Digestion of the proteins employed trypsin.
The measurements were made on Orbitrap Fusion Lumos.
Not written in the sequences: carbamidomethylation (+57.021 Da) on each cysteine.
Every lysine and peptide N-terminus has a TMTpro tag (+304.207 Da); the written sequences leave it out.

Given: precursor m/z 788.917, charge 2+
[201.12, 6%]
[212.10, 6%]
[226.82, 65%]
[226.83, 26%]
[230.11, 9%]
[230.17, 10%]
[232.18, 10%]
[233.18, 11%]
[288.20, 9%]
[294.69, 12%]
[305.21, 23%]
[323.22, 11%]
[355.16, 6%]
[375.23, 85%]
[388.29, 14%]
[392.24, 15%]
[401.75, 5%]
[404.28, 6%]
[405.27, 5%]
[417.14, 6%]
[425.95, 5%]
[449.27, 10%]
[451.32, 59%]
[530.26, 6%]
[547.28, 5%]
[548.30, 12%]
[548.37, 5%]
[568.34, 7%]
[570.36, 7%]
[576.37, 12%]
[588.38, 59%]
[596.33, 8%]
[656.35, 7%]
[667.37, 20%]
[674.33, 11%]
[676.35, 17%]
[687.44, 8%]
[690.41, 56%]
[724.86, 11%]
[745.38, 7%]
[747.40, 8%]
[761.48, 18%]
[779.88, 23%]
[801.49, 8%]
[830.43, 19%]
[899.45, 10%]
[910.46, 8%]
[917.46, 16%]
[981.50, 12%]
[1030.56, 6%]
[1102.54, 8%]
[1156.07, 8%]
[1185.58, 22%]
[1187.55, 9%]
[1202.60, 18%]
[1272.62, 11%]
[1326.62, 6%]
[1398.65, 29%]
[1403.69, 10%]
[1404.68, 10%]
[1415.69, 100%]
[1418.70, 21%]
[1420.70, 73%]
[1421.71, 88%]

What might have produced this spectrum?
- SGFAYSIGDSIR 0.99

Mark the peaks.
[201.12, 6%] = unknown
[212.10, 6%] = unknown
[226.82, 65%] = unknown
[226.83, 26%] = unknown
[230.11, 9%] = unknown
[230.17, 10%] = unknown
[232.18, 10%] = unknown
[233.18, 11%] = unknown
[288.20, 9%] = y2
[294.69, 12%] = unknown
[305.21, 23%] = cleaved tag
[323.22, 11%] = unknown
[355.16, 6%] = unknown
[375.23, 85%] = y3
[388.29, 14%] = unknown
[392.24, 15%] = b1
[401.75, 5%] = unknown
[404.28, 6%] = unknown
[405.27, 5%] = unknown
[417.14, 6%] = unknown
[425.95, 5%] = unknown
[449.27, 10%] = b2
[451.32, 59%] = unknown
[530.26, 6%] = y5-NH3
[547.28, 5%] = y5
[548.30, 12%] = unknown
[548.37, 5%] = unknown
[568.34, 7%] = a3
[570.36, 7%] = unknown
[576.37, 12%] = unknown
[588.38, 59%] = unknown
[596.33, 8%] = b3
[656.35, 7%] = unknown
[667.37, 20%] = b4
[674.33, 11%] = unknown
[676.35, 17%] = unknown
[687.44, 8%] = unknown
[690.41, 56%] = unknown
[724.86, 11%] = unknown
[745.38, 7%] = unknown
[747.40, 8%] = y7
[761.48, 18%] = unknown
[779.88, 23%] = unknown
[801.49, 8%] = unknown
[830.43, 19%] = b5
[899.45, 10%] = b6-H2O
[910.46, 8%] = y8
[917.46, 16%] = b6
[981.50, 12%] = y9
[1030.56, 6%] = b7
[1102.54, 8%] = unknown
[1156.07, 8%] = unknown
[1185.58, 22%] = y11
[1187.55, 9%] = unknown
[1202.60, 18%] = b9
[1272.62, 11%] = unknown
[1326.62, 6%] = unknown
[1398.65, 29%] = unknown
[1403.69, 10%] = unknown
[1404.68, 10%] = unknown
[1415.69, 100%] = unknown
[1418.70, 21%] = unknown
[1420.70, 73%] = unknown
[1421.71, 88%] = unknown

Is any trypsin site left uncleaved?
It has none.

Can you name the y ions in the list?
y2, y3, y5, y7, y8, y9 and y11.